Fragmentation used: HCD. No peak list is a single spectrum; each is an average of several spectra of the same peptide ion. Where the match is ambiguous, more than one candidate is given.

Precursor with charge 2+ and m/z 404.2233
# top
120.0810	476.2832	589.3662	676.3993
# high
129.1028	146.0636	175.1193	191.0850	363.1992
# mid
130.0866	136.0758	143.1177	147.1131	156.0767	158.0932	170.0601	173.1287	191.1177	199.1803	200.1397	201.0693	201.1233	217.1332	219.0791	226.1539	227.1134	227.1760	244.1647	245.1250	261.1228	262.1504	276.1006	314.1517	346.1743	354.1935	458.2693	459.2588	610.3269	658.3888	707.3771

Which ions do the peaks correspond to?
y(1)	175.1193
y(2)	262.1504
y(3)	363.1992
y(4)	476.2832
y(5)	589.3662
y(6)	676.3993
b(2)	219.0791
y(1)-NH3	158.0932
y(2)-NH3	245.1250
y(3)-NH3	346.1743
y(4)-H2O	458.2693
y(4)-NH3	459.2588
y(6)-H2O	658.3888
b(2)-H2O	201.0693
b(3)-H2O	314.1517
a(2)	191.0850
int(SL-CO)	173.1287
int(LL-CO)	199.1803
int(SL)	201.1233
int(LL)	227.1760

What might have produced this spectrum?
MSLLTSR [99%]

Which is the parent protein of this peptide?
HTH-type transcriptional repressor GlaR (glaR, P37338), residues 29 to 35.

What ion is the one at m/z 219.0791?
Peak at m/z 219.0791, assigned b(2): the first 2 residues (MS), charge 1+.

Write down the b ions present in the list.
b2.